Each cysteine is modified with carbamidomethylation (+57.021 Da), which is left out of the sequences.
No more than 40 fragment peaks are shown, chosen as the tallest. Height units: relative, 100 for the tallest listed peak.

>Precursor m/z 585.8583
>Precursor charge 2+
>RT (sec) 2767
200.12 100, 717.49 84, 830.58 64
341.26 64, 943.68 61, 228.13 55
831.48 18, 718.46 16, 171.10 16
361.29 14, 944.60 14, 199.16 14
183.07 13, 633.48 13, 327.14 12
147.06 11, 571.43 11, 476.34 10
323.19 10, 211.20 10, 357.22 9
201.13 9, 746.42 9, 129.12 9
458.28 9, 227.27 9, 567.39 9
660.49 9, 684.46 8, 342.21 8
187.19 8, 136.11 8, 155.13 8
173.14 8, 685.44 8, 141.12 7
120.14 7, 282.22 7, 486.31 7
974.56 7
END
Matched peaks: y1+ = 147.06; y3+ = 361.29; y4+ = 476.34; y6+ = 660.49; y7+ = 717.49; y8+ = 830.58; y9+ = 943.68; b2+ = 228.13; b3+ = 341.26; y1-H2O+ = 129.12; y4-H2O+ = 458.28; y5-H2O+ = 571.43; b2-NH3+ = 211.20; b3-H2O+ = 323.19; a2+ = 200.12; y7+ iso1 = 718.46; y8+ iso1 = 831.48; y9+ iso1 = 944.60
Call: NLLLGALDTLK (confidence 0.99)
Modifications: none; Monoisotopic mass: 1169.7020 Da; Mass error: +0.1 ppm; Intensity explained: 74%; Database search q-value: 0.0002; Protein match: 6,7-dimethyl-8-ribityllumazine synthase (ribH, Q9ZNM0); Measured neutral mass: 1169.702 Da; Order not shown by the fragments: N1-L2, A6-L7, T9-L10

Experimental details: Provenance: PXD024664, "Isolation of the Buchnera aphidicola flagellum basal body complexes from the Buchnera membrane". Organism(s): Buchnera aphidicola str. APS (Acyrthosiphon pisum). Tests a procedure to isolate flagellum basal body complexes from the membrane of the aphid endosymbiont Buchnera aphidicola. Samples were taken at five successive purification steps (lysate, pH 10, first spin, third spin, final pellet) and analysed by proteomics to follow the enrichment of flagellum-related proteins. Enzymatic digestion was performed using trypsin. Acquisition was done on Orbitrap Fusion. Expect fragment mass errors of up to 0.5 m/z.